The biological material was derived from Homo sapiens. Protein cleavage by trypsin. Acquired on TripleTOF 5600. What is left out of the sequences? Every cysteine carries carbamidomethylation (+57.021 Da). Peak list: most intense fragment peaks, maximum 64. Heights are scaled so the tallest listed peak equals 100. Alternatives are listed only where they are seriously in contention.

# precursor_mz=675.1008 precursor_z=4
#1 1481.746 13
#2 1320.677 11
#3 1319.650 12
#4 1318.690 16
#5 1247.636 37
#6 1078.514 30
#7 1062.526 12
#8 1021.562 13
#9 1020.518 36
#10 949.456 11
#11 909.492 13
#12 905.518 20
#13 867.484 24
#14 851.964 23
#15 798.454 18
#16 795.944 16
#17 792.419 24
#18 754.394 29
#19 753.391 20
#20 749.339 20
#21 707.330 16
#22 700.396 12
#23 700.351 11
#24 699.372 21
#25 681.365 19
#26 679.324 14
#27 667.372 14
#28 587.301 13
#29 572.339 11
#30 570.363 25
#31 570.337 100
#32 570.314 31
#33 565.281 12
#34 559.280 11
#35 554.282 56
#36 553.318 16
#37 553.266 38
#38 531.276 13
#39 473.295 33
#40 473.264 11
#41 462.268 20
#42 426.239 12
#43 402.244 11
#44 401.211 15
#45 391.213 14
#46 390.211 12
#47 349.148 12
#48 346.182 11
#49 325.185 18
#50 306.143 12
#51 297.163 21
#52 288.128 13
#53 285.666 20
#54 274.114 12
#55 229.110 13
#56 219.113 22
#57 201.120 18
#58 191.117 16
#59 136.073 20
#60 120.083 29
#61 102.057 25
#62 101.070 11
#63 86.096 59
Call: AFSLYANIDILRPYFDVEPAQVR (prob. 90%)
Modifications: none; Molecular formula: C126H189N31O35; Error: -8.2 ppm; Matched intensity: 36%; Bonds covered: 9 of 22; Protein: Protein YIPF3 (YIPF3, Q9GZM5); Observed mass: 2696.374 Da
Assigned peaks: immonium L/I at 86.096; immonium Q at 101.070; immonium F at 120.083; immonium Y at 136.073; a2 at 191.117; b2 at 219.113; y5++ at 285.666; b3 at 306.143; internal YAN at 349.148; y7-NH3++ at 391.213; b4-H2O at 401.211; y3 at 402.244; y5-NH3 at 553.318; y5 at 570.337; y6-H2O at 681.365; y6 at 699.372; y7 at 798.454; y14++ at 851.964; y15++ at 909.492; y11 at 1320.677